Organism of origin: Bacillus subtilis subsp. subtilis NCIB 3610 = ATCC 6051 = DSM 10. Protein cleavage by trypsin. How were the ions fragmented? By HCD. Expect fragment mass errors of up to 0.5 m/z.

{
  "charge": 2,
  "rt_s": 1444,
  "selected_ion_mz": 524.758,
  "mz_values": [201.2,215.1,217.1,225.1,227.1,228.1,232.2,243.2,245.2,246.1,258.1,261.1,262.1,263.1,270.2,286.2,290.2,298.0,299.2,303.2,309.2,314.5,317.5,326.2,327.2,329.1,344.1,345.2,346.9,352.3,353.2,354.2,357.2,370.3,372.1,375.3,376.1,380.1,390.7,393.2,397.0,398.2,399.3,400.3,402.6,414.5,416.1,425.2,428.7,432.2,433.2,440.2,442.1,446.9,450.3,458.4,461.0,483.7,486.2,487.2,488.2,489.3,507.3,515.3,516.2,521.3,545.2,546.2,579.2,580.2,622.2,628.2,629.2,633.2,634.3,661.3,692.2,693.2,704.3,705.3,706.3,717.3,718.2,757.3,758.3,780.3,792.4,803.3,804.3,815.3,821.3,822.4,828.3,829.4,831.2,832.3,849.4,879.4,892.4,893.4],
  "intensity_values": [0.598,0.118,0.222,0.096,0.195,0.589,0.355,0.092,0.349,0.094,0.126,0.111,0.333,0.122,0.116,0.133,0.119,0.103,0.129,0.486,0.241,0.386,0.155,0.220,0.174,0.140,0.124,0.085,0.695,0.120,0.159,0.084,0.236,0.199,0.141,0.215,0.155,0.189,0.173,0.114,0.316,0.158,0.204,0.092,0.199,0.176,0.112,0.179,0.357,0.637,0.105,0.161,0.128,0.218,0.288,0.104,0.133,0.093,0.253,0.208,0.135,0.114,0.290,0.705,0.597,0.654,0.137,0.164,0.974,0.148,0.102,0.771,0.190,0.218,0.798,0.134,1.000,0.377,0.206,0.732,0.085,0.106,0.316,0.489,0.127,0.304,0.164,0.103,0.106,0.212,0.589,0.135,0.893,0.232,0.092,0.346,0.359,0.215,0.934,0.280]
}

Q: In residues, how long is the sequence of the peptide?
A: Its length is 10 residues.

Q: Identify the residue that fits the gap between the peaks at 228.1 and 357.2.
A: With a residue mass of 129.0, glutamate (E) matches the gap of 129.1.

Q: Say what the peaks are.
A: 232.2 is y2+, 303.2 is y3+, 432.2 is y4+, 579.2 is y5+, 692.2 is y6+, 346.9 is y6++, 821.3 is y7+, 892.4 is y8+, 446.9 is y8++, 228.1 is b3+, 357.2 is b4+, 215.1 is y2-NH3+, 286.2 is y3-NH3+, 804.3 is y7-NH3+, 433.2 is y4+ 13C, 580.2 is y5+ 13C, 693.2 is y6+ 13C, 822.4 is y7+ 13C, 893.4 is y8+ 13C

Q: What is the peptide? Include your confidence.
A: GVAELM(ox)EAGR
Assignment confidence: confident, 99%

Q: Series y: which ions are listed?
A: y2, y3, y4, y5, y6, y7 and y8.

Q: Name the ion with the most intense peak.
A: The peak at m/z 692.2 is the ion y6+, which here means the last 6 residues (LMEAGR), charge 1+.